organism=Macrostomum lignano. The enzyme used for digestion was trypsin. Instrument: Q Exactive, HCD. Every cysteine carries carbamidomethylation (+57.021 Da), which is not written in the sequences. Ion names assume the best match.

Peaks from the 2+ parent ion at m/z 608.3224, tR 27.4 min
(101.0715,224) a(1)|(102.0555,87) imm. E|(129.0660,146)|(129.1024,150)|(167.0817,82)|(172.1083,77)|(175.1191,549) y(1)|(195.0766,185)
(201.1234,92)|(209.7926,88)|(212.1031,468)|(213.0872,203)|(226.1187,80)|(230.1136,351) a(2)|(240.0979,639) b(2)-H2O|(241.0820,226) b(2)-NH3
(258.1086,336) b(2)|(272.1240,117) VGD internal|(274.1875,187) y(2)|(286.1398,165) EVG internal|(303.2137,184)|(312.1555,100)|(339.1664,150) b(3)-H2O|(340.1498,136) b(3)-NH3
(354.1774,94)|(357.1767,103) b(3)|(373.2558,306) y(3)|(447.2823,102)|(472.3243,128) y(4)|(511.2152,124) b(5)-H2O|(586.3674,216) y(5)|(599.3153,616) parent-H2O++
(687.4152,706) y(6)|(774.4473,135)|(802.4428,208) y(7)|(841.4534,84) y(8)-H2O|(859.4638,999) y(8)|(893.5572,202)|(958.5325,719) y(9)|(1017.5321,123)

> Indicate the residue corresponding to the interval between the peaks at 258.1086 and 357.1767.
The gap comes to 99.0681. The residue that fits is valine (V), residue mass 99.0684.

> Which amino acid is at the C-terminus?
R (arginine).

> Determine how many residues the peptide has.
11 amino acid residues.

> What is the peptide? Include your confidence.
1) QEVGDTNVVVR, confident, 99%